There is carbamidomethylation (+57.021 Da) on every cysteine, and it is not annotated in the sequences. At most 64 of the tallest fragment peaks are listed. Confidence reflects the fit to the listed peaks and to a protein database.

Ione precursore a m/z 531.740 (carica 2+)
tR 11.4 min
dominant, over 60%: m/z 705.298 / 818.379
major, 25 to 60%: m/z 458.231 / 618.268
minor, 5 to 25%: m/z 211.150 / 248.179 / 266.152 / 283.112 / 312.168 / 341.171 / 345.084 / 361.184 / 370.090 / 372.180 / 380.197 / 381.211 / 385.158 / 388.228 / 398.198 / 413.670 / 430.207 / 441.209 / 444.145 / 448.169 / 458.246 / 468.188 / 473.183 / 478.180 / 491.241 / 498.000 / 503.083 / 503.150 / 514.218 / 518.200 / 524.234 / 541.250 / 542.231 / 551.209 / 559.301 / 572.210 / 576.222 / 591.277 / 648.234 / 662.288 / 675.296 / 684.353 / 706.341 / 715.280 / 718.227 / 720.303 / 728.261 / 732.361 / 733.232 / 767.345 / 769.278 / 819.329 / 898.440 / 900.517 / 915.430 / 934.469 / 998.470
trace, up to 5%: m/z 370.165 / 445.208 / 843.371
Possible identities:
1. M[+15.9949]PLSCPEGR (confidence 0.99)
Modifications: oxidation on M1 | Cleavages seen: 6 of 8 | From protein: Complement component C7 (c7a, A0A673ZHV4) | Measured neutral mass: 1061.465 Da | Order not shown by the fragments: E7-R9
Ions assigned: 705.298 (y6), 818.379 (y7), 458.231 (y4), 618.268 (y5), 915.430 (y8), 441.209 (y4-NH3), 381.211 (b4-CH4SO), 361.184 (y3), 445.208 (b4)

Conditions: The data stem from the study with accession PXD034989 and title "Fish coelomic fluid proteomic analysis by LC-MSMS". Proteins were cut into peptides with trypsin. The instrument used was timsTOF Pro.